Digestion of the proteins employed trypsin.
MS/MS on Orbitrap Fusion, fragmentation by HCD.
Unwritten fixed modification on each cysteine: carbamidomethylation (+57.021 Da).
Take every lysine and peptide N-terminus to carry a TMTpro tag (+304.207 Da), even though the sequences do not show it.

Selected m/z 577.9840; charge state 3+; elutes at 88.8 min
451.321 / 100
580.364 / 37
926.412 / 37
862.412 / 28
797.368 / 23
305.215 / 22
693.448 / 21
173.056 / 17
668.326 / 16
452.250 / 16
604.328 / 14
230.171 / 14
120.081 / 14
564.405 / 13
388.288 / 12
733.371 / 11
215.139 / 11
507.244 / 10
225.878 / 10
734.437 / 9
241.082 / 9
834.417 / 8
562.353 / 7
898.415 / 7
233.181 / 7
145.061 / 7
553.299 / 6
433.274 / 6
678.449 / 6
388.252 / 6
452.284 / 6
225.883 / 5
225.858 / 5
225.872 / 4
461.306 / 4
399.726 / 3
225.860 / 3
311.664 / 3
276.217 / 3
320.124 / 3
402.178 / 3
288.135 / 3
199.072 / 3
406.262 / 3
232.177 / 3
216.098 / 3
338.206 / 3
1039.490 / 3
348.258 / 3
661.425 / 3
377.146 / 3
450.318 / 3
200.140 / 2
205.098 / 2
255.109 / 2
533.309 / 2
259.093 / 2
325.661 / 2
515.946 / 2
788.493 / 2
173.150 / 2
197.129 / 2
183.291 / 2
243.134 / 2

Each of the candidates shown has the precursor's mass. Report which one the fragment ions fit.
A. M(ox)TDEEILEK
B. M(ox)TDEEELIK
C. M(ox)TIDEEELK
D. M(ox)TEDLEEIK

A: M(ox)TDEEILEK. b and y ions with a match: 9 for A, 7 for B, 6 for C and 7 for D.

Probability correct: 99%
Identified fragments:
int EI-28	215.14
int EE-18	241.08
int EI	243.13
int EE	259.09
tag ion	305.22
y1	451.32
b1	452.25
b2	553.30
y2-18	562.35
y2	580.36
b3-64	604.33
b3	668.33
y3	693.45
b4-64	733.37
b4	797.37
b5-64	862.41
a5	898.42
b5	926.41
b6	1039.49